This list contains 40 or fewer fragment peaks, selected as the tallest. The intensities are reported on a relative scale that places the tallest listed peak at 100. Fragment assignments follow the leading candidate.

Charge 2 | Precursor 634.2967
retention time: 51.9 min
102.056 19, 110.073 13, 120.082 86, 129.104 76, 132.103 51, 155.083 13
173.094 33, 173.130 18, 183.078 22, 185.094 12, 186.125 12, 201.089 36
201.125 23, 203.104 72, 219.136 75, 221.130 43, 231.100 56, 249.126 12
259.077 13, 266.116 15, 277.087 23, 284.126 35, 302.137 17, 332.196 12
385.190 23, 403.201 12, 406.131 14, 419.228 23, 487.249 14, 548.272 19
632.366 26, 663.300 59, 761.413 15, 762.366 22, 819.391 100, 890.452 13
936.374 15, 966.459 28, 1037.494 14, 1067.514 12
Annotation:
132.103,y1 +L
219.136,y2 +S
632.366,y6
761.413,y7 +E
890.452,y8 +E
1037.494,y9 +M[Oxidation]
231.100,b2 +TE
936.374,b8
201.125,y2-H2O
203.104,a2
406.131,internal EM[Oxidation]E
102.056,imm. E
Matches:
1. TEM[Oxidation]EEGKDLSL (almost certain, 99%)
Formula: C51H86N12O23S
Theoretical neutral mass: 1266.5649 Da
Intensity explained: 33%
Bond coverage: 7 of 10
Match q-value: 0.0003
From protein: Zinc finger protein 507 (ZNF507, Q8TCN5)
Protein positions: 418-428
Species: Homo sapiens
Precursor neutral mass: 1266.579 Da
Order not shown by the fragments: T1-E2, G6-D8

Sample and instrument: The sample is from Homo sapiens. Sample details: strain: HAP1; material: cultured cells; extract: HLA class I immunopeptides (W6/32 immunoprecipitation). Proteolytic digestion was not part of the sample preparation. MS2 spectra: HCD, acquired on Q Exactive HF.